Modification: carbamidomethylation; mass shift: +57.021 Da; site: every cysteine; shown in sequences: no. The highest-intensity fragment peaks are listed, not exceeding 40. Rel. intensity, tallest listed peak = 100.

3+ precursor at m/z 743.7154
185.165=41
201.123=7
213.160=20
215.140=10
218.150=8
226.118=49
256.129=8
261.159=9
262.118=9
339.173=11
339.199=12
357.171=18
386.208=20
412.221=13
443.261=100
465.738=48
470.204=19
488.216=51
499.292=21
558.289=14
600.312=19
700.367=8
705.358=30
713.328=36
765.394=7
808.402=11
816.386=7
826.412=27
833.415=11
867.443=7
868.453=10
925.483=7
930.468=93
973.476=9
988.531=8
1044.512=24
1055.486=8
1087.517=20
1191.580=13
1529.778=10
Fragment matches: 218.150 y2 +AK | 443.261 y4 +PQ | 558.289 y5 +D | 705.358 y6 +F | 833.415 y7 +Q | 930.468 y8 +P | 465.738 y8(2+) | 1044.512 y9 +N | 1191.580 y10 +F | 1529.778 y13 +PQL | 765.394 y13(2+) | 213.160 b2 +VL | 700.367 b7 | 925.483 b9 +PQ | 201.123 y2-NH3 | 816.386 y7-NH3 | 185.165 a2 | 226.118 internal PQ | 256.129 internal PGT | 261.159 internal LF | 262.118 internal FN | 488.216 internal PQFD | 600.312 internal PQLFN | 713.328 internal PQFDPQ
Ranking:
  VLPGTTMPQLFNPQFDPQAK - secure
PTMs: none
Molecular formula: C102H157N25O29S
Explained intensity: 74%
Bonds covered: 11 of 19
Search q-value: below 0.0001
Species: Aquifex aeolicus
Order not shown by the fragments: V1-L2, P3-M7, P8-Q9, P17-Q18, A19-K20

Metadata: The biological material was derived from Aquifex aeolicus. Sample conditions: strain: VF5; material: cells; medium: SME mineral medium with thiosulfate under H2/CO2; time: late exponential phase; extract: total protein extract (5% SDS), S-Trap digestion. Enzyme used for proteolysis: trypsin. Instrument and fragmentation method: Q Exactive, HCD.